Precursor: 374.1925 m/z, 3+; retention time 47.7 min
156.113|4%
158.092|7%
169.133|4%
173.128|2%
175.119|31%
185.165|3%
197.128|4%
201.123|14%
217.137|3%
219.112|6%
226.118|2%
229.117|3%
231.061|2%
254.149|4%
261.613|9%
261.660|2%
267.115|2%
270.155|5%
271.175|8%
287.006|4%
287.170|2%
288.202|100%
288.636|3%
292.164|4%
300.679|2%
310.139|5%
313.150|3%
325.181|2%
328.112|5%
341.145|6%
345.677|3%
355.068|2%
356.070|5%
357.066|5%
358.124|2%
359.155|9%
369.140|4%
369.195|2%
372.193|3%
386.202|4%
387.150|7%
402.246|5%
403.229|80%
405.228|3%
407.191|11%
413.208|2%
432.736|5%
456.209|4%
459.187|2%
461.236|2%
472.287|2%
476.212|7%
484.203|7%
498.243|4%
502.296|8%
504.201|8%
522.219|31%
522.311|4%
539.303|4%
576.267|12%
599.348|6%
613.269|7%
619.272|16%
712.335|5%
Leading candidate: YKDDPVDLR (confidence 0.99)
Modifications: none
Calculated monoisotopic mass: 1119.5560 Da
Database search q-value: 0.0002
Observed mass: 1119.556 Da
Peaks accounted for:
158.092 y1-NH3
169.133 internal PV-CO
175.119 y1
197.128 internal PV
201.123 internal DL-CO
229.117 internal DL
231.061 internal DD
261.613 b4^2+
271.175 y2-NH3
288.202 y2
292.164 b2
310.139 b5^2+
328.112 internal DDP
359.155 internal KDD
386.202 y3-NH3
403.229 y3
407.191 b3
456.209 internal KDDP
502.296 y4
522.219 b4
599.348 y5
619.272 b5

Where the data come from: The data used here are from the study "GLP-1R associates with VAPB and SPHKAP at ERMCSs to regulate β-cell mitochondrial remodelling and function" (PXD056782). The specimen is from Rattus norvegicus. Digestion enzyme: trypsin. Fragment spectra were generated by HCD and measured on Q Exactive.